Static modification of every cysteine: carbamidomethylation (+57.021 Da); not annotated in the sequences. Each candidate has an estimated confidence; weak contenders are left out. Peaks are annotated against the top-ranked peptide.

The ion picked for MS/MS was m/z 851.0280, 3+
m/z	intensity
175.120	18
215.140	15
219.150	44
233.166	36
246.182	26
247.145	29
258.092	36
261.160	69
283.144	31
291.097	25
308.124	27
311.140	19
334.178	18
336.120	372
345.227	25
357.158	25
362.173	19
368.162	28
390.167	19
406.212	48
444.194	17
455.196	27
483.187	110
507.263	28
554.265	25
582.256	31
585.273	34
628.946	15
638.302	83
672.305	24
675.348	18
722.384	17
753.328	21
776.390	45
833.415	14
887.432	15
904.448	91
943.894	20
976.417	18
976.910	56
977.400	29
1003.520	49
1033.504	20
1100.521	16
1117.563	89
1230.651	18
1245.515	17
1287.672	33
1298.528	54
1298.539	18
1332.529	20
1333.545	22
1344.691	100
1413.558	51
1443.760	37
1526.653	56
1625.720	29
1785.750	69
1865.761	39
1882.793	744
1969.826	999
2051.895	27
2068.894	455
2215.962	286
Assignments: 246.182 [y2 +VK]; 406.212 [y3 +C]; 507.263 [y4 +T]; 638.302 [y5 +M]; 753.328 [y6 +D]; 1298.528 [y10]; 1413.558 [y11 +D]; 1526.653 [y12 +L]; 1625.720 [y13 +V]; 1785.750 [y14 +C]; 1882.793 [y15 +P]; 1969.826 [y16 +S]; 2068.894 [y17 +V]; 2215.962 [y18 +F]; 336.120 [b3 +DGY]; 483.187 [b4 +F]; 582.256 [b5 +V]; 311.140 [y5-17(2+)]; 368.162 [y6-18(2+)]; 1865.761 [y15-17]; 976.417 [y16-18(2+)]; 976.910 [y16-17(2+)]; 308.124 [a3]; 455.196 [a4]; 554.265 [a5]; 219.150 [internal-FV-28]; 247.145 [internal-FV]; 258.092 [internal-PC]; 334.178 [internal-FVS]; 357.158 [internal-PCV]; 444.194 [internal-VSPC]; 585.273 [internal-PCVLD]
Putative peptide: DGYFVSPCVLDNCRDDMTCVK (0.99)
Formula: C105H163N29O37S4
Monoisotopic mass: 2550.0648 Da
Matched intensity: 79%
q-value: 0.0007
Precursor neutral mass: 2550.062 Da
Order taken from the database: D1-Y3, N12-D15, V20-K21

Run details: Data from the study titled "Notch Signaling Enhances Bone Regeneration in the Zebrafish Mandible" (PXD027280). The sample was sourced from Danio rerio. Recorded for this sample: material: regenerating mandible tissue. Protease for the digest: trypsin. Which instrument? Q Exactive HF. Multiply charged fragments may be listed at their singly charged m/z, since the data were charge-deconvoluted.